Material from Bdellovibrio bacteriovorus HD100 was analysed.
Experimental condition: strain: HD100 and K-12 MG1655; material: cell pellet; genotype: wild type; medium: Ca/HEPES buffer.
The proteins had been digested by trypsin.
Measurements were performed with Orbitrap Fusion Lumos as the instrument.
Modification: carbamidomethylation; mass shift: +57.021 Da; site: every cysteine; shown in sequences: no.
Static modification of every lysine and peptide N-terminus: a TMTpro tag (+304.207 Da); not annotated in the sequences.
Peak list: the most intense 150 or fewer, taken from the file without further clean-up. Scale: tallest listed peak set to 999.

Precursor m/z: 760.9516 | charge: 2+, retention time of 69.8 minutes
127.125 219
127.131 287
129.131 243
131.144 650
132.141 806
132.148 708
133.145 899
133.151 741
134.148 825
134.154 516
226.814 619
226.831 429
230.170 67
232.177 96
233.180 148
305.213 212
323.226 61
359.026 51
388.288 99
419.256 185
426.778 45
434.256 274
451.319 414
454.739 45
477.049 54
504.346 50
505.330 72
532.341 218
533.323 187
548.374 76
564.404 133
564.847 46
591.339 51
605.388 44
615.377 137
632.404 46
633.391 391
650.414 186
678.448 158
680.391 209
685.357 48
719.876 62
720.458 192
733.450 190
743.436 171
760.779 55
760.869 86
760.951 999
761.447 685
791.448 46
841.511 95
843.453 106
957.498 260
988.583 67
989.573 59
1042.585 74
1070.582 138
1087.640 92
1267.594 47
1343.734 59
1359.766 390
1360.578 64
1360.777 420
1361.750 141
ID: EVFYNIK (99%)
Modified residues: only the fixed ones | Monoisotopic mass: 1519.8896 Da | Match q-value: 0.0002 | Protein match: Lipoprotein (Bd2382, Q6MKK6) | Position in protein: 398-404 | Observed mass: 1519.889 Da | Stretches of unproven order: none
Fragment annotation: 451.319 is y1; 564.404 is y2; 678.448 is y3; 841.511 is y4; 988.583 is y5; 1087.640 is y6; 434.256 is b1; 533.323 is b2; 680.391 is b3; 843.453 is b4; 957.498 is b5; 1070.582 is b6; 505.330 is a2; 1042.585 is a6; 760.951 is precursor++; 305.213 is intact tag; 127.125 is reporter; 127.131 is reporter; 129.131 is reporter; 131.144 is reporter; 132.141 is reporter; 132.148 is reporter; 133.145 is reporter; 133.151 is reporter; 134.148 is reporter; 134.154 is reporter; 761.447 is precursor++ M+1